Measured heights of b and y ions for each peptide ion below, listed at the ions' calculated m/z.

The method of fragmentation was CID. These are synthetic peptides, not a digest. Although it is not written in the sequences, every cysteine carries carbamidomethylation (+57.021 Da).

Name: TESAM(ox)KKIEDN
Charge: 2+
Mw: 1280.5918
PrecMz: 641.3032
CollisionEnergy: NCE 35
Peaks
231.098[11] <b2>
248.088[2] <y2>
309.658[2] <y5²⁺>
318.130[2] <b3>
377.130[2] <y3>
389.167[2] <b4>
447.223[6] <y7²⁺>
453.242[4] <b8²⁺>
482.742[9] <y8²⁺>
490.214[6] <y4>
517.763[33] <b9²⁺>
526.258[100] <y9²⁺>
536.202[13] <b5>
575.276[74] <b10²⁺>
590.779[20] <y10²⁺>
618.309[40] <y5>
746.404[6] <y6>
792.392[13] <b7>
893.440[9] <y7>
905.476[13] <b8>
964.477[6] <y8>
1034.519[21] <b9>
1051.509[10] <y9>
$$$$

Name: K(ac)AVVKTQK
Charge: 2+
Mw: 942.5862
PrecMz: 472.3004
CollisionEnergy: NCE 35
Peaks
147.113[25] <y1>
220.647[2] <b4²⁺>
242.150[36] <b2>
275.171[4] <y2>
284.694[7] <b5²⁺>
302.195[5] <y5²⁺>
335.218[4] <b6²⁺>
341.218[57] <b3>
351.729[11] <y6²⁺>
376.219[31] <y3>
387.248[18] <y7²⁺>
399.248[22] <b7²⁺>
440.287[100] <b4>
504.314[27] <y4>
568.382[15] <b5>
603.382[80] <y5>
669.429[14] <b6>
702.451[72] <y6>
773.488[21] <y7>
797.488[56] <b7>
$$$$

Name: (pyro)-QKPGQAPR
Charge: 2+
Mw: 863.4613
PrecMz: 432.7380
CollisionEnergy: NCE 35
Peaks
175.119[3] <y1>
240.134[36] <b2>
272.172[11] <y2>
313.174[46] <y6²⁺>
337.187[4] <b3>
343.209[23] <y3>
377.222[2] <y7²⁺>
394.208[5] <b4>
471.267[6] <y4>
522.267[5] <b5>
528.289[12] <y5>
593.304[4] <b6>
625.342[100] <y6>
$$$$

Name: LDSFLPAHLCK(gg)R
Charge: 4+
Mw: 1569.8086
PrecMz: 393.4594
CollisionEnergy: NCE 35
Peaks
229.118[5] <b2>
332.512[26] <y7³⁺>
370.206[3] <y8³⁺>
414.219[1] <y5²⁺>
417.257[3] <y2>
419.229[4] <y9³⁺>
448.240[15] <y10³⁺>
449.737[2] <y6²⁺>
463.219[14] <b4>
486.582[5] <y11³⁺>
498.264[100] <y7²⁺>
554.806[12] <y8²⁺>
576.303[1] <b5>
628.340[2] <y9²⁺>
$$$$